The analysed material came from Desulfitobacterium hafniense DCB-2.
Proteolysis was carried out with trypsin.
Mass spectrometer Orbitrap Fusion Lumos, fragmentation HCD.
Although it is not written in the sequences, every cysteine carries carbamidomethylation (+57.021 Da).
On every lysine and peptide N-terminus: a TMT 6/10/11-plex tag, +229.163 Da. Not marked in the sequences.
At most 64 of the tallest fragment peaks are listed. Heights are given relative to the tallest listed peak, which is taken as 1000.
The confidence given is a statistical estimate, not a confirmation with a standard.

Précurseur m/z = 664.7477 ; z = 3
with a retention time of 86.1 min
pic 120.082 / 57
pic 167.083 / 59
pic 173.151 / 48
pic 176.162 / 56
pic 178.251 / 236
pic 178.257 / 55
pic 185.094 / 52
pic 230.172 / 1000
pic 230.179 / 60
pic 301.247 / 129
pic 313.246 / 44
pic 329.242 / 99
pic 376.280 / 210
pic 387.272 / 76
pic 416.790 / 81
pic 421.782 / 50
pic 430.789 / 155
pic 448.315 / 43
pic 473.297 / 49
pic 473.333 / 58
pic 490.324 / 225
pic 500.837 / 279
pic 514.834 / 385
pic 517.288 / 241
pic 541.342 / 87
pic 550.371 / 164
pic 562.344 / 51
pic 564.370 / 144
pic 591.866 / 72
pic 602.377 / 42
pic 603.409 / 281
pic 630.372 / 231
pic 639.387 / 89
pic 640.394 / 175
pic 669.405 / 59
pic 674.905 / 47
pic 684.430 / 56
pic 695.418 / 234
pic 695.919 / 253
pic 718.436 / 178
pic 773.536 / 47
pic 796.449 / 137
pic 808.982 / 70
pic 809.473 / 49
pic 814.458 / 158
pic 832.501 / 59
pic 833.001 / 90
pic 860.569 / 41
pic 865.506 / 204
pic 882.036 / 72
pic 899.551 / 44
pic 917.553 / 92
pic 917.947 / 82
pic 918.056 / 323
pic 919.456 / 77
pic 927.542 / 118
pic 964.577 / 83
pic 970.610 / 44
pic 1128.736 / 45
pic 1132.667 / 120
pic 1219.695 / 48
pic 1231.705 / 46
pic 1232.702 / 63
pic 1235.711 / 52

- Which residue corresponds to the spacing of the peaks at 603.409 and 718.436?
  The gap amounts to 115.027; the matching residue is aspartate (D) at residue mass 115.027.

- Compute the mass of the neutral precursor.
  Take the m/z, subtract 1.00728, multiply what remains by 3, and you get 1991.221 Da.

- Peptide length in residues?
  12 residues in total.

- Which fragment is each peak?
  120.082 immonium F
230.172 whole tag
301.247 a1
329.242 b1
376.280 y1
387.272 b3++
421.782 b4-H2O++
430.789 b4++
473.297 y2-NH3
490.324 y2
514.834 b6++
564.370 b7++
603.409 y3
695.418 b9++
695.919 b9++ isotope
718.436 y4
773.536 b3
808.982 b11++
832.501 y11++
833.001 y11++ isotope
860.569 b4
865.506 y5
964.577 y6
1132.667 y8
1219.695 y9

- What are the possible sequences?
  1) VSKSPAVFDLNK | 99%

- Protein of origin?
  Glutamate--tRNA ligase (gltX, Q250Q8), residues 304 to 315.

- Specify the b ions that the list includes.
  b1, b3, b4, b6, b7, b9 and b11.

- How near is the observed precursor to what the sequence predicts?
  Since the calculated m/z is 664.7414, the error works out to +9.5 ppm.

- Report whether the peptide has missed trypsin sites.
  1 left uncut: after K3.